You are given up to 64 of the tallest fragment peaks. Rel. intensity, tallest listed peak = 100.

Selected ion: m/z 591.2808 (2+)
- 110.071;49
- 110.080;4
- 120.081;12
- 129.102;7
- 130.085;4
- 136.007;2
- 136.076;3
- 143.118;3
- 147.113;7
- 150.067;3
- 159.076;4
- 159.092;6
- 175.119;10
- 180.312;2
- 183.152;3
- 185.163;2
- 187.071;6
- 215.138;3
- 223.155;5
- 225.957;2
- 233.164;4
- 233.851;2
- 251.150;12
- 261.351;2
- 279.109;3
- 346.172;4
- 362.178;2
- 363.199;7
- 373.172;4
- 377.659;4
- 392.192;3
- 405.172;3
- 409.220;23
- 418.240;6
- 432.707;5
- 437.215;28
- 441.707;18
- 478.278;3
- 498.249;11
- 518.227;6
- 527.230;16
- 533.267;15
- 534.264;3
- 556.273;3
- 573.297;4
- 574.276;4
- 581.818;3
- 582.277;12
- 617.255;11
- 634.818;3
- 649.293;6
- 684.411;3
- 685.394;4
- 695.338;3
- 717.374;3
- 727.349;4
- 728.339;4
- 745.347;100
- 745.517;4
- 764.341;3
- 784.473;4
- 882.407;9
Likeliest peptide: GELHPDDRDK
Probability correct: 0.99
Molecular formula: C48H76N16O19; Calculated monoisotopic mass: 1180.5473 Da; Explained intensity: 65%; Cleavages seen: 7 of 9; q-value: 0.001; Stretches of unproven order: G1-E2, R8-D9
Fragment assignments: y1+ at 147.113 | y3+ at 418.240 | y4+ at 533.267 | y6+ at 745.347 | y7+ at 882.407 | y7++ at 441.707 | y8++ at 498.249 | b2+ at 187.071 | b4+ at 437.215 | b5+ at 534.264 | b6+ at 649.293 | b9++ at 518.227 | y1-H2O+ at 129.102 | y1-NH3+ at 130.085 | a2+ at 159.076 | a4+ at 409.220 | precursor-H2O++ at 582.277 | LH-CO internal at 223.155 | LH internal at 251.150 | imm(H) at 110.071

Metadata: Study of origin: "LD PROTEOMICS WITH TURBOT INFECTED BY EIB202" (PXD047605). The material is from Scophthalmus maximus. Sample details: material: liver lipid droplets; time: 48 hours post-injection; treatment: PBS injection (control). Proteolysis was carried out with trypsin. Spectra were recorded on Q Exactive HF using HCD fragmentation.